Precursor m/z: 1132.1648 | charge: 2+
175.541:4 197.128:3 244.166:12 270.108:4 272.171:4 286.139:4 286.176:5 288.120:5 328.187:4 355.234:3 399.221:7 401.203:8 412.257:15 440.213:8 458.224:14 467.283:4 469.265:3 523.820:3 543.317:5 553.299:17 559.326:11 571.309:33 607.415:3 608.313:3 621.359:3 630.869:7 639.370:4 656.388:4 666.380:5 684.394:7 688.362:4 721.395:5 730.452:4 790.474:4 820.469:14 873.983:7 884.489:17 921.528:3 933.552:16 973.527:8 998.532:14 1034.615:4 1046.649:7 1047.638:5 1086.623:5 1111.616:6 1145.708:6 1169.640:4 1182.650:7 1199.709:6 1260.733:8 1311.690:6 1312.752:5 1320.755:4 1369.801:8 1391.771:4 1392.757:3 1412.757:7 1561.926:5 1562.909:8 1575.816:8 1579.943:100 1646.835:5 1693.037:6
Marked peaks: y7 730.452; y9 973.527; y10 1086.623; y11 1199.709; y13 1369.801; y15 1579.943; y15++ 790.474; y16 1693.037; b4 399.221; b6 571.309; b7 684.394; y11-NH3 1182.650; y15-H2O 1561.926; y15-NH3 1562.909; b6-H2O 553.299; b7-H2O 666.380; b10-H2O 933.552; a6 543.317; internal DTA-H2O 270.108; internal GID 286.139; internal TAI 286.176; internal DTA 288.120; internal IDTA 401.203; internal PLGLLI 607.415
Suggested sequence: LGIDTAIPLGLLINEALTNALK
Posterior probability: 90%
Modifications: none; Molecular formula: C103H179N25O31; Intensity explained: 52%; Neutral mass: 2262.315 Da; Stretches of unproven order: L1-D4, T5-A6, P8-L9, G10-L11, N14-E15, A16-K22

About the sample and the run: The biological source of the sample is Maribacter sp. MAR_2009_72. Sample conditions: strain: MAR_2009_72 (DSM 29384); material: cells; medium: HaHa_100V with 0.3 g/L casamino acids; treatment: galactose; dose: 2 g/L; time: harvest at OD600 0.25. Protease: trypsin. The instrument was Q Exactive HF, and the fragmentation method was HCD.